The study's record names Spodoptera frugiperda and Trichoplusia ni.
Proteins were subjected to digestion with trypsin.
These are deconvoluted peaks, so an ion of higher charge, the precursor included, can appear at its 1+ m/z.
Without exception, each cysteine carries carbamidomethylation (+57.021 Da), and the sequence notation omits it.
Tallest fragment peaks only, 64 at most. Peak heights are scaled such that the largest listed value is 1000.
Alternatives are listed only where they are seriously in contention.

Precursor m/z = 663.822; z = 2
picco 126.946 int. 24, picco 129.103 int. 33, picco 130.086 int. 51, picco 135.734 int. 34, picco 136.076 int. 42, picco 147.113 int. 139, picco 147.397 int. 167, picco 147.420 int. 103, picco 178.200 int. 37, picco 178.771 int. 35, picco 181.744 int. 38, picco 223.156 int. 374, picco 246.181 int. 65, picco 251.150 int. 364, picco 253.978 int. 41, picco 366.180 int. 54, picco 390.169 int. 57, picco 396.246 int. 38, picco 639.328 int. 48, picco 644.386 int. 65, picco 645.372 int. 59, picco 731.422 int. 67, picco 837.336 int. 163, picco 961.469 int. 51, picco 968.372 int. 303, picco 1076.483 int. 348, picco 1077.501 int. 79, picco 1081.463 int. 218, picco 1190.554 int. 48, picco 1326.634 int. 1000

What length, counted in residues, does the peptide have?
Residue count: 12.

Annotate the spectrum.
- 147.113: y1 +K
- 246.181: y2 +V
- 644.386: y6
- 731.422: y7 +S
- 961.469: y9 +N[+0.9840]D
- 1076.483: y10 +D
- 251.150: b2 +HL
- 366.180: b3 +D
- 837.336: b8
- 968.372: b9 +M
- 1081.463: b10 +L
- 129.103: y1-H2O
- 130.086: y1-NH3
- 223.156: a2
- 1326.634: precursor

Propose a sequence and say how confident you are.
HLDN[+0.9840]DSPGMLVK (95%)

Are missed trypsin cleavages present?
Missed sites: 0.

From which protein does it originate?
BRISC complex subunit FAM175B-like (LOC113497959, A0A7E5VZ35, Trichoplusia ni), residues 305 to 316.

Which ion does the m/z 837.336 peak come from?
The peak at m/z 837.336 is b8: the first 8 residues (HLDNDSPG), charge 1+.

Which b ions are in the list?
b2, b3, b8, b9 and b10.